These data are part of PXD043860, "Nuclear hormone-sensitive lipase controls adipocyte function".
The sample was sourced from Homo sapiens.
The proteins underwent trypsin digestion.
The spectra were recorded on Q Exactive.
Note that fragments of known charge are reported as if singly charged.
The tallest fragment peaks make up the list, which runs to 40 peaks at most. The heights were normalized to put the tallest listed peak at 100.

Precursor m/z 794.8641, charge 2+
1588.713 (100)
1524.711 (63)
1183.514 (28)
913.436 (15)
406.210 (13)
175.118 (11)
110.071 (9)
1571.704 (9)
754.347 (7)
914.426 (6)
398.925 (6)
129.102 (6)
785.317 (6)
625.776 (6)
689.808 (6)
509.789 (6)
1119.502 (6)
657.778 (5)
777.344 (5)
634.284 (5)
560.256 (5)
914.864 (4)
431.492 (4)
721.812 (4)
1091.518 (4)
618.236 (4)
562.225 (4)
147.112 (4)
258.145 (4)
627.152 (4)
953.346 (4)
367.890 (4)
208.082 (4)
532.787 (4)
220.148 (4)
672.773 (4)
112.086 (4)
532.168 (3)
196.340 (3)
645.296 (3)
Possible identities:
1) RM(+15.99)EELHNQEMQK, probability 99%
Chemical formula: C63H105N21O23S2 | Calculated monoisotopic mass: 1587.7134 Da | Error: +0.2 ppm | Bonds covered: 6 of 11 | Protein: Splicing factor, proline- and glutamine-rich (SFPQ, P23246) | Location: 548-559 | Species: Homo sapiens
Ions assigned:
y1	147.112
y3	406.210
y6	777.344
y7	914.426
b4	562.225
b9	1183.514
b10++	657.778
b11++	721.812
y1-H2O	129.102
y2-NH3	258.145
y5-H2O	645.296
y10-H2O++	634.284
precursor	1588.713
H immonium	110.071
R-NH3 immonium	112.086